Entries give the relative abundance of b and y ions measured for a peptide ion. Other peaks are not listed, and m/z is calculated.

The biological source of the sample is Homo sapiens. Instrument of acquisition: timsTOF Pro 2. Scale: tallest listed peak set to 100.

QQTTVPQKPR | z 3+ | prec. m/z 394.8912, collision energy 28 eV
257.124 96 b2
272.172 53 y2
313.193 78 y5^2
400.267 100 y3
528.325 62 y4
625.378 74 y5

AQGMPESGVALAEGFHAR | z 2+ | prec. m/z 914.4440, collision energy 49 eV
257.124 96 b3
383.215 43 y3
388.165 42 b4
587.305 77 y5
614.260 75 b6
701.292 49 b7
716.347 89 y6
758.314 41 b8
787.385 83 y7
857.382 84 b9
900.469 67 y8
928.419 60 b10
971.506 100 y9
1070.574 34 y10
1127.596 50 y11
1214.628 49 y12
1343.670 42 y13
1440.723 61 y14
1628.785 41 y16
1653.769 80 b17

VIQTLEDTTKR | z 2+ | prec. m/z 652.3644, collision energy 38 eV
404.262 76 y3
505.309 74 y4
620.336 44 y5
749.379 43 y6
862.463 64 y7
963.511 100 y8
1091.569 21 y9
1204.653 21 y10

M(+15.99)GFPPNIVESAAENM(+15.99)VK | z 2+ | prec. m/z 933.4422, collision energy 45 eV
352.133 100 b3
449.185 30 b4
507.260 51 y4
660.281 32 b6
707.339 18 y6
773.365 32 b7
778.376 45 y7
865.408 37 y8
872.433 42 b8
994.451 22 y9
1001.476 21 b9
1093.519 5 y10
1159.545 7 b11
1206.604 23 y11
1230.582 5 b12
1320.646 19 y12
1359.625 25 b13
1417.699 26 y13
1473.668 6 b14
1514.752 48 y14

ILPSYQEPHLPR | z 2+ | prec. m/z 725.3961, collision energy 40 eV
227.175 33 b2
272.172 100 y2
324.228 57 b3
385.256 40 y3
522.315 70 y4
574.324 61 b5
619.367 90 y5
702.382 9 b6
748.410 40 y6
876.469 78 y7
1039.532 48 y8
1065.536 39 b9
1126.564 17 y9
1178.620 38 b10
1223.617 37 y10
1336.701 23 y11